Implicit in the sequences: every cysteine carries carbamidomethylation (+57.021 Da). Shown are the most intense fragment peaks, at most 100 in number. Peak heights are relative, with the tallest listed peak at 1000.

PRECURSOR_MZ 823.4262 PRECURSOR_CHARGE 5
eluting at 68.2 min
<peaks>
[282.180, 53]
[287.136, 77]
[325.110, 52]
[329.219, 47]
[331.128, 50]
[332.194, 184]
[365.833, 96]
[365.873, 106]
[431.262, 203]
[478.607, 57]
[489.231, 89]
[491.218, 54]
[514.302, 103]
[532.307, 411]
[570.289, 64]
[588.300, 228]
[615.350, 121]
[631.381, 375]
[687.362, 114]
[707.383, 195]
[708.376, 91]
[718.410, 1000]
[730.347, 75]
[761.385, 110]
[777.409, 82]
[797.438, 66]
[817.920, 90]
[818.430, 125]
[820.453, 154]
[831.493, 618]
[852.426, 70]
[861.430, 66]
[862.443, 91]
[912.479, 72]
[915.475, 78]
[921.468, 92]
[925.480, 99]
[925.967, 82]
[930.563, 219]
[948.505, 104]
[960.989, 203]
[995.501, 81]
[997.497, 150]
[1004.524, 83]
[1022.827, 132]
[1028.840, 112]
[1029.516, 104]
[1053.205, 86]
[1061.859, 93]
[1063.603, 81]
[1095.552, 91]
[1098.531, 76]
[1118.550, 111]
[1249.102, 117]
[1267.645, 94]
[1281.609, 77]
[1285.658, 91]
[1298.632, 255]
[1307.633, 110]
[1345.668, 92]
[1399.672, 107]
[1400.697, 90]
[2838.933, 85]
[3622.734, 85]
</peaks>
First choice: NATKVTPEEDSLVHISQASLDCTVKSGESVVLSVTVGGAK
Est. probability: 0.90
Modifications: only the fixed ones
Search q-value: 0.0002
Residues the ladder does not order: N1-T3, K4-V5, P7-H14, S19-D21, C22-T23, K25-S29, G37-K40
Marked peaks: 287.136 -> b3, 329.219 -> internal TKV, 332.194 -> y4, 431.262 -> y5, 514.302 -> b5, 532.307 -> y6, 615.350 -> b6, 631.381 -> y7, 718.410 -> y8, 761.385 -> b14 2+, 817.920 -> b15 2+, 831.493 -> y9, 852.426 -> b16-H2O 2+, 861.430 -> b16 2+, 925.480 -> b17 2+, 930.563 -> y10, 960.989 -> b18 2+, 995.501 -> b19-H2O 2+, 1028.840 -> b29 3+, 1061.859 -> b30 3+, 1118.550 -> b21 2+, 1249.102 -> b23 2+, 1298.632 -> b24 2+

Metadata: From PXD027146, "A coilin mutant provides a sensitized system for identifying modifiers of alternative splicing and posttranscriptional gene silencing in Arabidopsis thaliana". The specimen is from Arabidopsis thaliana. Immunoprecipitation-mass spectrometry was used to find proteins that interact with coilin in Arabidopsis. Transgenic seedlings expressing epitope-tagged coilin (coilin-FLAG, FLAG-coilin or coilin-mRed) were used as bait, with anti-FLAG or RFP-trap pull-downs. Sample details: strain: Col-0; material: seedlings; time: 2 weeks old. The enzyme used for digestion was trypsin. The mass spectrometer used was Q Exactive, with HCD as the fragmentation method.